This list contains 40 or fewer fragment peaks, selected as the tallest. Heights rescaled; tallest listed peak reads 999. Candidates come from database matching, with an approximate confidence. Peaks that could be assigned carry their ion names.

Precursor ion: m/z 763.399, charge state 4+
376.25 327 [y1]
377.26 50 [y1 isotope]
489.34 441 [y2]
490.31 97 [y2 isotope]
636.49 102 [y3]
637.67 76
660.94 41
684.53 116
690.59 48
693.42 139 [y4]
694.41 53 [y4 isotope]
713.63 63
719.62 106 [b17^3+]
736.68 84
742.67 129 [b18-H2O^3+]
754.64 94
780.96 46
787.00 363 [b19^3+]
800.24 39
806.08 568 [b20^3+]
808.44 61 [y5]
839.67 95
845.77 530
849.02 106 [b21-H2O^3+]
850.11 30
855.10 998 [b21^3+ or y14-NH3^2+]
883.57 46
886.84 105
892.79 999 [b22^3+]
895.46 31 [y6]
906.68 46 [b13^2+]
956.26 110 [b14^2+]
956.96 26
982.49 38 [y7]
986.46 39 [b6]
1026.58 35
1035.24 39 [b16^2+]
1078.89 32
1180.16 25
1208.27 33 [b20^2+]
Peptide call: (+229.16)-DMFSFEIPEHHVIVSASSDGFIK(+229.16)
Confidence: very high, 99%
Mods: a TMT 6/10/11-plex tag on the N-terminus and a TMT 6/10/11-plex tag on K23; Elemental formula: C134[13C]8H214N30[15N]2O40S; Cleavages seen: 10 of 22; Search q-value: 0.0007; Organism: Homo sapiens; Residues the ladder does not order: D1-E6, I7-I13, S15-A16

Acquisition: The sample comes from Homo sapiens. The sample: run type: fraction series; strain: Jurkat; material: cells; health: T-cell acute lymphoblastic leukemia cell line; time: 4 hours; tmt channels: vehicle (DMSO) x3, ALV1 1 µM, ALV2 1 µM; fraction: 5. The proteins underwent trypsin digestion. Mass spectrometer Orbitrap Fusion Lumos, fragmentation CID. MS2 resolution: low (0.5 m/z tolerance).